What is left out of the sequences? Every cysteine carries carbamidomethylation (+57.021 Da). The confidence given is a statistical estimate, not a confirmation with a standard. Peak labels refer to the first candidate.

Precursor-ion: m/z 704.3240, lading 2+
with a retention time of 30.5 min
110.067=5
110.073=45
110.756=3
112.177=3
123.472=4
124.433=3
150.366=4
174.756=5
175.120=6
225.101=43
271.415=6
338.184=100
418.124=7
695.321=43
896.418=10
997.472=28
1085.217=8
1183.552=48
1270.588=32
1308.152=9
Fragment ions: 175.120 -> y1, 338.184 -> y2, 896.418 -> y7, 997.472 -> y8, 1183.552 -> y9, 1270.588 -> y10, 225.101 -> b2, 695.321 -> precursor-H2O++, 110.073 -> imm. H
Plausible peptides:
#1 HSWTEQSVDYR [confident, 99%]
Chemical formula: C61H86N18O21 | Calculated monoisotopic mass: 1406.6215 Da | Precursor error: +8.5 ppm | Backbone bonds with an ion: 6 of 10 | From protein: Cytokine receptor common subunit gamma (IL2RG, P31785) | Protein positions: 195-205 | Protein's organism: Homo sapiens | Neutral mass: 1406.633 Da | Residues whose order the peaks leave open: E5-D9

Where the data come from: The sample under study is from Homo sapiens. Fragmentation by HCD.